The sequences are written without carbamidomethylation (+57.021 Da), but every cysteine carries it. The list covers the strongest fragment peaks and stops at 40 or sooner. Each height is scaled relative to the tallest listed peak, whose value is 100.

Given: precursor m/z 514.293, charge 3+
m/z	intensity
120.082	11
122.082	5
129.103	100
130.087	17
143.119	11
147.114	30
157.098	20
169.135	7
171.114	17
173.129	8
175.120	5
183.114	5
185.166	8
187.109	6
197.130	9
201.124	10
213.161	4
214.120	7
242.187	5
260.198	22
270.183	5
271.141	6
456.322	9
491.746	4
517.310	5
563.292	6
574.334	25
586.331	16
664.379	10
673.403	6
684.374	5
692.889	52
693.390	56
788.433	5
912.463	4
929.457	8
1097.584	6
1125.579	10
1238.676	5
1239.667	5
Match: [Carbamyl]-IGGVTERMPTPVIK
Posterior probability: 99%
Molecular formula: C67H117N19O20S
Backbone bonds with an ion: 7 of 13
Precursor neutral mass: 1539.857 Da
Residues whose order the peaks leave open: T5-T10, P11-V12
Labelled peaks: 129.10: a1, 693.39: y13++ isotope, 692.89: y13++, 147.11: y1, 260.20: y2, 157.10: b1, 130.09: y1-NH3, 586.33: y10++, 201.12: internal-VT, 664.38: y12++, 456.32: y4, 197.13: internal-PV, 185.17: internal-VI-CO, 173.13: internal-VT-CO, 169.14: internal-PV-CO, 214.12: b2, 271.14: b3, 183.11: internal-VT-H2O, 242.19: y2-H2O, 270.18: y5-H2O++, 684.37: y13-NH3++, 213.16: internal-VI

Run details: Origin (species): Homo sapiens. The sample: method: Q Exactive, LC-MS/MS. The proteins underwent trypsin digestion. The fragments were produced by HCD.